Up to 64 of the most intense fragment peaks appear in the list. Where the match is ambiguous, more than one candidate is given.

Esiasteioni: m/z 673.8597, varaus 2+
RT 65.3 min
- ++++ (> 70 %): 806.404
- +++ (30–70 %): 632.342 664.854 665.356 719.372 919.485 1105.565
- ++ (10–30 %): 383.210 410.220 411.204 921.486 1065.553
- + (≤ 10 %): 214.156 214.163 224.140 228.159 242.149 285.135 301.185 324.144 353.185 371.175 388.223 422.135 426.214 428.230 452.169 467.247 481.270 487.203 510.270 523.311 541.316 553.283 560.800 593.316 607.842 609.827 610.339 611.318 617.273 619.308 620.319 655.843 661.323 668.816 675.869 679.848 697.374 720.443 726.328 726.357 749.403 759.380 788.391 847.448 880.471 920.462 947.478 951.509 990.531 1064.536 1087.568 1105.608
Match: QIWLSSPFSGPK
Chance of being right: 0.99
Chemical formula: C64H95N15O17; Theoretical neutral mass: 1345.7030 Da; Share of listed intensity explained: 71%; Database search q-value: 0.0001; Neutral mass: 1345.705 Da
Peak assignments: 214.156: a2, 224.140: b2-H2O, 242.149: b2, 301.185: y3, 388.223: y4, 410.220: b3-H2O, 411.204: b3-NH3, 428.230: b3, 523.311: b4-H2O, 541.316: b4, 553.283: y10^2+, 609.827: y11^2+, 610.339: b5-H2O, 611.318: b5-NH3, 632.342: y6, 664.854: precursor-H2O^2+, 665.356: precursor-NH3^2+, 697.374: b6-H2O, 719.372: y7, 788.391: y8-H2O, 806.404: y8, 919.485: y9, 1087.568: y10-H2O, 1105.565: y10

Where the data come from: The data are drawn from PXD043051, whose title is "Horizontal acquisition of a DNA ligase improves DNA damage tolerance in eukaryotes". The sample under study is from Adineta vaga. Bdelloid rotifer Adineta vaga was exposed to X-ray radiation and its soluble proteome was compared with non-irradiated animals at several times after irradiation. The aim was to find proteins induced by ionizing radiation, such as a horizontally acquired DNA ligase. Recorded for this sample: material: whole animal soluble protein extract. Protein cleavage by trypsin. Note that the instrument was timsTOF Pro.